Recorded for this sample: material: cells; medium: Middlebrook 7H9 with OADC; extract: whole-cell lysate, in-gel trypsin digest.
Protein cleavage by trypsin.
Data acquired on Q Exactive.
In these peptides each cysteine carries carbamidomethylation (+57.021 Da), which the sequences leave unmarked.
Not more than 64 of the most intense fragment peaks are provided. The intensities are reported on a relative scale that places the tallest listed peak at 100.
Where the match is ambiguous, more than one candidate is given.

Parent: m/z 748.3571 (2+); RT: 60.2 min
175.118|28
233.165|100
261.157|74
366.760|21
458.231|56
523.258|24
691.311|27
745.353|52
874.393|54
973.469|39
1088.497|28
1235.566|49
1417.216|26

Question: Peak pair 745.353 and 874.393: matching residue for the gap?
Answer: It works out to 129.040, which fits glutamate (E) (residue mass 129.043).

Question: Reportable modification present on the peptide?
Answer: No.

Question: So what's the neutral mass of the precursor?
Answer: First m/z − 1.00728, then × 2: 1494.700 Da.

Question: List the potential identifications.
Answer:
* FLFDVETGEPGER (prob. 99%)

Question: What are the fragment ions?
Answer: a2 233.165, b2 261.157, y4 458.231, y8 874.393, y7 745.353, y11 1235.566, y9 973.469, y10 1088.497, y1 175.118, b4 523.258